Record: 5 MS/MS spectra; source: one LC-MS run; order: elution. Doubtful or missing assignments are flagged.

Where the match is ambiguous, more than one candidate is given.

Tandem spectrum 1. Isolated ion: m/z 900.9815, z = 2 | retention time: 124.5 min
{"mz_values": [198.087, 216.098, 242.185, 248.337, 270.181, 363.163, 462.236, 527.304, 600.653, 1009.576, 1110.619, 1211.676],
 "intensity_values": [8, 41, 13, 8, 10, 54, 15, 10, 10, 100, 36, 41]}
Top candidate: (+57.02)-TGFVQTTPPAVVTVGGGR (confidence 0.40) or something else (confidence 0.60)
Interpreted peaks: 198.087 b2-H2O, 216.098 b2, 270.181 int AVV, 363.163 b3, 462.236 b4, 1009.576 y11, 1110.619 y12, 1211.676 y13

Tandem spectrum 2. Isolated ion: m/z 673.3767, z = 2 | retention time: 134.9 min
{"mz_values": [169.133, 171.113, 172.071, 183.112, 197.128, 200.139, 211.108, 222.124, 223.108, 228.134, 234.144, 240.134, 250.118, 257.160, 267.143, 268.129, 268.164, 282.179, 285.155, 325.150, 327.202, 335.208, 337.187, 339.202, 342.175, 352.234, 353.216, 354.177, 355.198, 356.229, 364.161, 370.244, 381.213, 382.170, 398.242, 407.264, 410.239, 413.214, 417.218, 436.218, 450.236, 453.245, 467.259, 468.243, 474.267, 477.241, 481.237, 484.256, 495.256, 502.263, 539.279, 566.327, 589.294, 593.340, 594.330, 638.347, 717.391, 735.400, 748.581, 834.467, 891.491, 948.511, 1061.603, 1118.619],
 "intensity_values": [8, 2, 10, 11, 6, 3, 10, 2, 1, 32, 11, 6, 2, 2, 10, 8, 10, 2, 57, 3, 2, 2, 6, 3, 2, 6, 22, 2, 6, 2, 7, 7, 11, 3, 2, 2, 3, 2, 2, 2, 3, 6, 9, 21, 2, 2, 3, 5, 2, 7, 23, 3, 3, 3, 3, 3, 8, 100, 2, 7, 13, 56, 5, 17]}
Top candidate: unassigned

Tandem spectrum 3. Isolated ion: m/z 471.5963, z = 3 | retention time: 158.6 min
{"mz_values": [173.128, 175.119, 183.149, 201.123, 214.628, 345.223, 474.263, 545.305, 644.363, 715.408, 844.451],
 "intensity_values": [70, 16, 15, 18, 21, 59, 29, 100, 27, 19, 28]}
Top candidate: SLGTPIEAVAE(+14.02)GVR (confidence 0.45) or SLGTPIEAVAEGVR(+14.02) (confidence 0.35) or something else (confidence 0.20)
These differ only in where the modification sits.
Interpreted peaks, assuming the first: 173.128 a2, 175.119 y1, 201.123 b2, 474.263 y4, 545.305 y5, 715.408 y7, 844.451 y8

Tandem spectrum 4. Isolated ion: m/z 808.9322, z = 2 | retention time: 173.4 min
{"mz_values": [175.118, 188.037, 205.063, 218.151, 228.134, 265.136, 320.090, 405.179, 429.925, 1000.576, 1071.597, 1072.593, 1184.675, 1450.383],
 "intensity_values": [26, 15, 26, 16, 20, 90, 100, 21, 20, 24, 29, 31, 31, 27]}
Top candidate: GM(+15.99)DILAESVAVTLGPK (confidence 0.55) or GM(+15.99)DILAEAVSVTLGPK (confidence 0.25) or GM(+15.99)DILAEAVAVTLGP(+15.99)K (confidence 0.05)
Different peptides fit this precursor.
Interpreted peaks, assuming the first: 205.063 b2, 320.090 b3, 1071.597 y11, 1072.593 y11 M+1, 1184.675 y12

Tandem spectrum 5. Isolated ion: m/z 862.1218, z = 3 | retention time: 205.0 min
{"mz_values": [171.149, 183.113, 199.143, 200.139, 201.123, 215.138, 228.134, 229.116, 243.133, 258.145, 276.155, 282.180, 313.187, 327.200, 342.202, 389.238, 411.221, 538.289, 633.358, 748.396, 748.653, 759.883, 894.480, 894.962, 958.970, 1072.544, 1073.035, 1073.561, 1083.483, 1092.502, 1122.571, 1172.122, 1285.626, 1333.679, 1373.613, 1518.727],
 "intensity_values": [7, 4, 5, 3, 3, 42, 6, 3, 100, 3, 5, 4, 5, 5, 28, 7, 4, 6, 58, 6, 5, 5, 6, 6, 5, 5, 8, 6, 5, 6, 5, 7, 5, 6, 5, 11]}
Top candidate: IEVVNLEGVINALKNDDDPFLEK (confidence 0.99)
Molecular formula: C115H186N28O39
Calculated monoisotopic mass: 2583.3432 Da
Precursor error: +0.1 ppm
Residues whose order the peaks leave open: I1-E2, N5-L6, G8-I10, N11-A12, L13-K14, N15-D17, P19-F20, E22-K23
Interpreted peaks: 171.149 int VV-CO, 199.143 int VV, 200.139 int NL-CO, 201.123 int EV-CO, 215.138 a2, 228.134 int NL, 229.116 int EV, 243.133 b2, 258.145 y2-H2O, 276.155 y2, 313.187 int VVN, 327.200 int VNL, 342.202 b3, 389.238 y3, 538.289 b5-NH3, 633.358 y5, 748.396 y6, 759.883 y13(2+), 894.480 y16(2+), 958.970 y17(2+), 1072.544 y19(2+), 1092.502 y9, 1333.679 y11, 1518.727 y13

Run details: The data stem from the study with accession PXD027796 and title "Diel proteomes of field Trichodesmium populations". Conditions of this sample: organism: Trichodesmium; material: colonies of mixed morphology; setting: open ocean surface, subtropical Atlantic; extract: SDS protein extract, tryptic digest. Digested with trypsin. The data come from Q Exactive HF.